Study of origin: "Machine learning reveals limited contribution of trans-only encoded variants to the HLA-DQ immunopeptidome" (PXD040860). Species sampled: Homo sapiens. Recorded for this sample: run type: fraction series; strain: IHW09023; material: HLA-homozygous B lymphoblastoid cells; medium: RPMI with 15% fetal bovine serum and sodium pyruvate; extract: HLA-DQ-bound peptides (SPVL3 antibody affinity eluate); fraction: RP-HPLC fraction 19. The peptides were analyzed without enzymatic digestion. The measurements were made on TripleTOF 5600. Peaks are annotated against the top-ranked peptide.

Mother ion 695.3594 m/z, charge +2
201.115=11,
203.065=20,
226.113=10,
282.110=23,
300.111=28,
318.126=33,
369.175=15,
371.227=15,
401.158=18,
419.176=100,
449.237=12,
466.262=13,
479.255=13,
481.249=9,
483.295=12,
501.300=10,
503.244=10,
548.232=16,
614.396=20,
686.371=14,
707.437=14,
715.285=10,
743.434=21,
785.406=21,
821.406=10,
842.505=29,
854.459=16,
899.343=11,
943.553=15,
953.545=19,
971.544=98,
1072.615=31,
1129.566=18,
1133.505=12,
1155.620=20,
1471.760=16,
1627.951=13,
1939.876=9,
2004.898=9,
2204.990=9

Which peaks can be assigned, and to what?
m/z 419.176: y4
m/z 548.232: y5
m/z 501.300: b5
m/z 614.396: b6
m/z 743.434: b7
m/z 842.505: b8
m/z 971.544: b9
m/z 1155.620: b11
m/z 401.158: y4-18
m/z 483.295: b5-18
m/z 953.545: b9-18
m/z 943.553: a9
m/z 686.371: precursor-18(2+)
m/z 203.065: internal SD

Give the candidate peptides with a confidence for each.
GKTITLEVEPSDT
Assignment confidence: confident

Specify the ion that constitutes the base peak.
m/z 419.176 is identified as y4, representing the last 4 residues (PSDT), charge 1+.